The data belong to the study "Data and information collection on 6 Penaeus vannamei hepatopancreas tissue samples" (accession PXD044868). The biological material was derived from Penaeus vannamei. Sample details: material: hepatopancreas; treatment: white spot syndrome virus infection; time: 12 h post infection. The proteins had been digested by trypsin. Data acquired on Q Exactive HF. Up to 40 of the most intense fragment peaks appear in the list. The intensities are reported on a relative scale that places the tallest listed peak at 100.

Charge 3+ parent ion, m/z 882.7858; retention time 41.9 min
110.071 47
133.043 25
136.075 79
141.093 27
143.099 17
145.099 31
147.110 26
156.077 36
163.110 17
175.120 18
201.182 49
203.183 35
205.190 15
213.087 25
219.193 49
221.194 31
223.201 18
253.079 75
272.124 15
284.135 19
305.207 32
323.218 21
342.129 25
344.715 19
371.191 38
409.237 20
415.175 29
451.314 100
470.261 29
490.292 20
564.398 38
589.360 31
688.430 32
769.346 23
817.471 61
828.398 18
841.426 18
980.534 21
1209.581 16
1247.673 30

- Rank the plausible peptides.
  (itraq8)-GQVVEYC(cam)C(cam)VPDEVDQIK(itraq8) (prob. 0.99)

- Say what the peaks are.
  133.043 -> Imm-C(cam) | 136.075 -> Imm-Y | 342.129 -> internal PDE | 451.314 -> y1 | 490.292 -> b2 | 564.398 -> y2 | 589.360 -> b3 | 688.430 -> b4 | 817.471 -> b5 | 980.534 -> b6 | 1247.673 -> y8

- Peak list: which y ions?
  y1, y2 and y8.

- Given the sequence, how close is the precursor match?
  The m/z should be 882.7836 in theory, so the error is +2.5 ppm.

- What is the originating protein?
  Gephyrin (C7M84_002958, A0A3R7SWB1), residues 40 to 56.

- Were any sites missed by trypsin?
  The peptide contains none.